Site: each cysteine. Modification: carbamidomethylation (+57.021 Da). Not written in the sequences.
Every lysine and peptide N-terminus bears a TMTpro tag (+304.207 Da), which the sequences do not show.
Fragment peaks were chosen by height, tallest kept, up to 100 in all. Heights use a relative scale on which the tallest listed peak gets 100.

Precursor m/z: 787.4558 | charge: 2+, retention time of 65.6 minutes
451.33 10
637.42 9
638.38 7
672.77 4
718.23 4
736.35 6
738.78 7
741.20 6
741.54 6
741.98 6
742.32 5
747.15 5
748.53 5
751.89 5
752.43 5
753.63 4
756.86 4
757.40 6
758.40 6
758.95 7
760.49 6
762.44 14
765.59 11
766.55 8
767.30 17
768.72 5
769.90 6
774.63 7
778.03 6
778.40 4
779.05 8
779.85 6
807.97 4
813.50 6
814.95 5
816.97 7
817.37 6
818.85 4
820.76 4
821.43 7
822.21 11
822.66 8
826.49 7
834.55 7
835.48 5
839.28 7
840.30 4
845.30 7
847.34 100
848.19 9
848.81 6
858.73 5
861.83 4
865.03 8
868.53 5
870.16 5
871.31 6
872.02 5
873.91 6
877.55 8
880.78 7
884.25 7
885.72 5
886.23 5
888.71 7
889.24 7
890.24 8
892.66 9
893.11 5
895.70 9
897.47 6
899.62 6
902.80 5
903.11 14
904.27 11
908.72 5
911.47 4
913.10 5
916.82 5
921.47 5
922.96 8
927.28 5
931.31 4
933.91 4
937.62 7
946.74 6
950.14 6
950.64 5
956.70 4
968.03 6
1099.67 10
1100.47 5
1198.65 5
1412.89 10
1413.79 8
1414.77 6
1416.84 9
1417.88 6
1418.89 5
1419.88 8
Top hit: AVYNGQWK
Match probability: 90%
Calculated monoisotopic mass: 1572.8910 Da | Share of listed intensity explained: 8% | Cleavages seen: 6 of 7 | Measured neutral mass: 1572.897 Da | Order not shown by the fragments: Y3-N4
Ions assigned: [(765.59, "y3"), (451.33, "y1"), (1099.67, "y6"), (637.42, "y2"), (937.62, "b6"), (752.43, "b4"), (1100.47, "y6 M+1"), (1198.65, "y7")]

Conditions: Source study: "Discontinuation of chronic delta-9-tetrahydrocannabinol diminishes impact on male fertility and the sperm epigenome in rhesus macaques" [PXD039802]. The sample was prepared from Macaca mulatta. Enzymatic digestion was performed using trypsin. Spectra from Orbitrap Fusion. Fragment m/z values are accurate only to about 0.5.